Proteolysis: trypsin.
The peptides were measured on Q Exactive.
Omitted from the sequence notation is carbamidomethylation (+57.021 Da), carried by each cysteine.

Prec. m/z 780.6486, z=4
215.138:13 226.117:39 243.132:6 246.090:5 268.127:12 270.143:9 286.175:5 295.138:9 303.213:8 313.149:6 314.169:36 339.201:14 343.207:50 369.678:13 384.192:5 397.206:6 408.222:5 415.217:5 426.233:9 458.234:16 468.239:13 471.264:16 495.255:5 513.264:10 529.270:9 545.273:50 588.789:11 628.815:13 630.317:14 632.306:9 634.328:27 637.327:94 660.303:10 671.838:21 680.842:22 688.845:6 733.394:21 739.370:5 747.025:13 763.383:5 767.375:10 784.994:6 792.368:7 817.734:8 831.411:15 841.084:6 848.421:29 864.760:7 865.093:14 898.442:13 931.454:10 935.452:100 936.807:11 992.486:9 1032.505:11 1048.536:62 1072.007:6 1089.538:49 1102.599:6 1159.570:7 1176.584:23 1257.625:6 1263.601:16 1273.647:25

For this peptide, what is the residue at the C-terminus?
Residue: arginine (R).

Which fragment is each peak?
{"458.23": "y4", "529.27": "y5", "630.32": "y6", "767.38": "y7", "384.19": "y7++", "468.24": "y9++", "992.49": "y10", "1089.54": "y11", "545.27": "y11++", "588.79": "y12++", "1263.60": "y13", "632.31": "y13++", "688.85": "y14++", "739.37": "y15++", "831.41": "y17++", "841.08": "y25+++", "864.76": "y26+++", "898.44": "y27+++", "314.17": "b3", "286.18": "a3", "226.12": "int GPA", "270.14": "int TAP", "415.22": "int AELT", "865.09": "y26+++ M+1"}

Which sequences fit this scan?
{"LAELTAAYRPSPSTPSTLSSPGPAHTAPGER": "99%"}

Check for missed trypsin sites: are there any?
None were missed.

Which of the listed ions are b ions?
b3.

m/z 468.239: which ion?
For m/z 468.239, the assignment is y9++: the last 9 residues (PAHTAPGER), charge 2+.

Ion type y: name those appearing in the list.
y4, y5, y6, y7, y9, y10, y11, y12, y13, y14, y15, y17, y25, y26 and y27.